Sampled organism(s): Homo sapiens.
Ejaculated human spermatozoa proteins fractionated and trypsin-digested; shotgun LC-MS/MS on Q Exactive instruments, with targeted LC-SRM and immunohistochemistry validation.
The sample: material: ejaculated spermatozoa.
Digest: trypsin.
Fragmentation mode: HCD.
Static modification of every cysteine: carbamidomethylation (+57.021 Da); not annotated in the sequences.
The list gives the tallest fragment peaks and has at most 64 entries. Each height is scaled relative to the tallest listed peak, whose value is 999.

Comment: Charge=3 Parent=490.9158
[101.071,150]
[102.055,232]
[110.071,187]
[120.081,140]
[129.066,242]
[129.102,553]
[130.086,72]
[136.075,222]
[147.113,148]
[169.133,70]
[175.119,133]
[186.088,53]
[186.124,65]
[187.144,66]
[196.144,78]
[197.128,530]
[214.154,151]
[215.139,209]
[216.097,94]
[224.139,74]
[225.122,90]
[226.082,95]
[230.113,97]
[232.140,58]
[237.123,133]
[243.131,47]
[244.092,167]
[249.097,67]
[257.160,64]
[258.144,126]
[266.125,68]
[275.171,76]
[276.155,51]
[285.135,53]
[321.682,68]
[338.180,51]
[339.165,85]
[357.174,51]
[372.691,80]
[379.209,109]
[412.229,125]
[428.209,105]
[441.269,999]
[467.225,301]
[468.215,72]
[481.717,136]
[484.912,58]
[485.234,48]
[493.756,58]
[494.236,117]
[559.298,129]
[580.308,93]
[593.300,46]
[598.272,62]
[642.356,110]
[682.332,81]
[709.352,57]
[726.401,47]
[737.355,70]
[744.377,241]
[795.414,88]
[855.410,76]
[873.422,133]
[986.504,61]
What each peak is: 147.113 [y1+ +K], 275.171 [y2+ +Q], 412.229 [y3+ +H], 559.298 [y4+ +F], 744.377 [y6+ +GQ], 372.691 [y6++], 873.422 [y7+ +E], 986.504 [y8+ +L], 493.756 [y8++], 485.234 [b4+], 129.102 [y1-H2O+], 130.086 [y1-NH3+], 257.160 [y2-H2O+], 258.144 [y2-NH3+], 855.410 [y7-H2O+], 428.209 [y7-H2O++], 224.139 [b2-H2O+], 225.122 [b2-NH3+], 338.180 [b3-H2O+], 339.165 [b3-NH3+], 467.225 [b4-H2O+], 580.308 [b5-H2O+], 709.352 [b6-H2O+], 101.071 [a1+], 214.154 [a2+], 484.912 [prec-H2O+++], 357.174 [int(INE)], 102.055 [immonium E], 110.071 [immonium H], 120.081 [immonium F]
Call: QINELEGQFHQK, 99%
Elemental formula: C64H99N19O21 | Calculated mass: 1469.7263 Da | Intensity explained: 45% | Protein: Basal body-orientation factor 1 (BBOF1, Q8ND07) | Protein's organism: Homo sapiens | Order not shown by the fragments: Q1-E4, G7-Q8